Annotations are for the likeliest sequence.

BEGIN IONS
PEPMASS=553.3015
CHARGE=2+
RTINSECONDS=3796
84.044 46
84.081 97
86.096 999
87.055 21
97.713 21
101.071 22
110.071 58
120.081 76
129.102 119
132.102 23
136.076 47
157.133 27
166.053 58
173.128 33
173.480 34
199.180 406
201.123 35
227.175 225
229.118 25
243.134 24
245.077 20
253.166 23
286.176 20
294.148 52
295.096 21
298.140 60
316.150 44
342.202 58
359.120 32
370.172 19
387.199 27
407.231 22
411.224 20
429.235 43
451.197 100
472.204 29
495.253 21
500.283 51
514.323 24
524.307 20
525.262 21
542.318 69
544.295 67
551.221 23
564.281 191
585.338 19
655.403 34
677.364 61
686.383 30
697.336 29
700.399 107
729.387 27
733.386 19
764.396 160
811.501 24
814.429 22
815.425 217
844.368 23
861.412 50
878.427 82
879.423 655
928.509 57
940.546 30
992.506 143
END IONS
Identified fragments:
- imm. E-H2O, 84.044
- imm. L/I, 86.096
- y(1), 166.053
- int SL-CO, 173.128
- a(2), 199.180
- int SL, 201.123
- b(2), 227.175
- int LD, 229.118
- y(2), 295.096
- int LDS-H2O, 298.140
- int LDS, 316.150
- b(3), 342.202
- y(3)-CH4SO, 387.199
- b(4)-H2O, 411.224
- b(4), 429.235
- y(3), 451.197
- y(4)-CH4SO, 500.283
- a(5), 514.323
- b(5)-H2O, 524.307
- b(5), 542.318
- parent-H2O^2, 544.295
- y(4), 564.281
- b(6), 655.403
- y(5), 677.364
- y(6)-CH4SO, 700.399
- y(6), 764.396
- b(7), 811.501
- y(7)-CH4SO, 815.425
- y(7)-H2O, 861.412
- y(7), 879.423
- y(8)-CH4SO, 928.509
- b(8), 940.546
- y(8), 992.506
Suggested sequence: ILDSLIREM(ox) (99%)
Modified residues: oxidation on M9
Monoisotopic mass: 1104.5849 Da
Precursor error: +3.2 ppm
Backbone bonds with an ion: 8 of 8
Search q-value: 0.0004
Organism: Homo sapiens
Precursor neutral mass: 1104.588 Da

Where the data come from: The sample was sourced from Homo sapiens. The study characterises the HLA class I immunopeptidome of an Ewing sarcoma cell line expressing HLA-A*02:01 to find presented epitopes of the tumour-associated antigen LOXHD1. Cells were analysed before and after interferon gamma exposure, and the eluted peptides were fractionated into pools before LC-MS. Conditions of this sample: run type: fraction series; strain: SK-N-MC expressing HLA-A*02:01; material: cells; health: Ewing sarcoma; treatment: interferon gamma; dose: 100 IU/mL; time: 24 h; extract: HLA class I peptides (bb7.2 immunoprecipitation); fraction: 7. Enzyme: none (no digestion step). Acquired on Orbitrap Fusion with HCD.